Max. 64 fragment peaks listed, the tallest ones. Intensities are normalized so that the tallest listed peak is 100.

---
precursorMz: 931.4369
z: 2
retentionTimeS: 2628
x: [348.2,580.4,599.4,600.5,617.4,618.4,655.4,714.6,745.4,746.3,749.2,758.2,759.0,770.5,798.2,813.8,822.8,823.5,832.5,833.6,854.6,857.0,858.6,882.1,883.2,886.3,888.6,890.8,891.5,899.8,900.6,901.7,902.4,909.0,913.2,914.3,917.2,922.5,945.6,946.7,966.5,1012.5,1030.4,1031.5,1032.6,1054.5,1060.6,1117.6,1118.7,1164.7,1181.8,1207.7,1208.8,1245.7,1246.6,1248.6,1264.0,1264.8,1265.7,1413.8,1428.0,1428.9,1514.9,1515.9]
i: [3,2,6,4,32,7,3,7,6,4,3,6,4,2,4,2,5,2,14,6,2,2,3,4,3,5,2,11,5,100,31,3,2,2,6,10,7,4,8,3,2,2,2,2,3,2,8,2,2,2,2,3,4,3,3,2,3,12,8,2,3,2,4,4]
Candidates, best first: {"M[Oxidation]AESYGFDISKPATNSK": 0.99}
Modified residues: oxidation on M1 | Elemental formula: C80H124N20O29S | Explained intensity: 35% | Cleavages seen: 9 of 16
Labelled peaks: 580.4 -> b5-H2O | 599.4 -> y6-H2O | 617.4 -> y6 | 618.4 -> y6 isotope | 655.4 -> b6 | 714.6 -> y13++ | 745.4 -> y7 | 832.5 -> y8 | 833.6 -> y8 isotope | 922.5 -> precursor-H2O++ | 945.6 -> y9 | 946.7 -> y9 isotope | 1012.5 -> b9-H2O | 1030.4 -> b9 | 1060.6 -> y10 | 1117.6 -> b10 | 1207.7 -> y11 | 1245.7 -> b11 | 1264.8 -> y12 | 1265.7 -> y12 isotope | 1413.8 -> b13 | 1428.0 -> y13 | 1428.9 -> y13 isotope

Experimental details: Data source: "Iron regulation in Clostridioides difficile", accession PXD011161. Sample source (organism): Clostridioides difficile 050-P50-2011. Recorded for this sample: material: cells (cytoplasmic proteome); genotype: wild type; treatment: low iron; dose: 0.2 µM iron; time: exponential growth phase; medium: Clostridium difficile minimal medium (CDMM). Protease for the digest: trypsin. Spectra were acquired by CID fragmentation; the instrument was LTQ Orbitrap Elite. Fragment masses are of low resolution, good to about 0.5 m/z.